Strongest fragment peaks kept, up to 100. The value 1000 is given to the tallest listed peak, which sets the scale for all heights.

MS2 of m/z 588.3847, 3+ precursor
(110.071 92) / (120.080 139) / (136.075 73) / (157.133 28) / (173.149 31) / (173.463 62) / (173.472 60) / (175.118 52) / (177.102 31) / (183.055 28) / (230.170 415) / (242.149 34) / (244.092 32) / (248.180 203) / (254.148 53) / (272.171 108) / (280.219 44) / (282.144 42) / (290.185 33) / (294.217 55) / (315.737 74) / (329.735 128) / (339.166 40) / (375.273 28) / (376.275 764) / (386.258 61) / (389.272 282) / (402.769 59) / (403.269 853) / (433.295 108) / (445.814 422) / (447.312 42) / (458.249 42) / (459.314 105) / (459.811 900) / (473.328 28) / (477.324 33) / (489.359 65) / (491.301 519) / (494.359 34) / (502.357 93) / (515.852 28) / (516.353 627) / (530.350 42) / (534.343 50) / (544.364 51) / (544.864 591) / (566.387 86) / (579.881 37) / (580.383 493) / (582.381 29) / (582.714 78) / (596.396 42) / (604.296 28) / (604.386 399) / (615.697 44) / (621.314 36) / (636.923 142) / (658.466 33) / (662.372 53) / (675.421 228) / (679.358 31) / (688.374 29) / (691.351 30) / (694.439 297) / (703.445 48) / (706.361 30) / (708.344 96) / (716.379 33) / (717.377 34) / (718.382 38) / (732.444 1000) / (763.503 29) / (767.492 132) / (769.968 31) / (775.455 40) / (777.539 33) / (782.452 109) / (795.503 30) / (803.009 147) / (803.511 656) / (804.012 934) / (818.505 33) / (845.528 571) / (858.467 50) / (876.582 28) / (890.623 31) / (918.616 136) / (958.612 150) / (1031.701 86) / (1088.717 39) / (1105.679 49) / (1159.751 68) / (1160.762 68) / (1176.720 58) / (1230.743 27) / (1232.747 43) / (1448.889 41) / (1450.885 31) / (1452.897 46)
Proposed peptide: (tmt)-K(tmt)AFILGAIDK(tmt)
Confidence in the match: 99%
Mods: a TMT 6/10/11-plex tag on the N-terminus, a TMT 6/10/11-plex tag on K1 and a TMT 6/10/11-plex tag on K10 | Formula: C75[13C]12H146N15[15N]3O19 | Precursor mass error: -0.1 ppm | Explained intensity: 61% | Backbone bonds with an ion: 9 of 9 | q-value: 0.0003 | Taxon: Chaetomium thermophilum | Observed mass: 1762.132 Da
Ions assigned: 120.080 is immonium F | 230.170 is tag ion | 242.149 is internal LGA | 294.217 is b1^2+ | 329.735 is b2^2+ | 376.275 is y1 | 403.269 is b3^2+ | 459.811 is b4^2+ | 491.301 is y2 | 516.353 is b5^2+ | 544.864 is b6^2+ | 580.383 is b7^2+ | 582.381 is prec-H2O^3+ | 582.714 is prec-NH3^3+ | 604.386 is y3 | 636.923 is b8^2+ | 658.466 is b2 | 675.421 is y4 | 694.439 is b9^2+ | 732.444 is y5 | 777.539 is a3 | 845.528 is y6 | 890.623 is a4 | 918.616 is b4 | 958.612 is y7 | 1031.701 is b5 | 1088.717 is b6 | 1105.679 is y8 | 1159.751 is b7 | 1160.762 is b7 isotope | 1176.720 is y9

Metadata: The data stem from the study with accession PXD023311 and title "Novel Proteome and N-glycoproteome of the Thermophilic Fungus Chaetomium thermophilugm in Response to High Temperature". The sample under study is from Thermochaetoides thermophila. The sample: strain: CGMCC 3.17990; material: mycelium; medium: CCM medium; time: 3 days growth; temperature: 30, 50 and 55 °C mixed in one TMT set; fraction: 12. Proteins were subjected to digestion with trypsin. Fragmentation: HCD; instrument: Q Exactive Plus.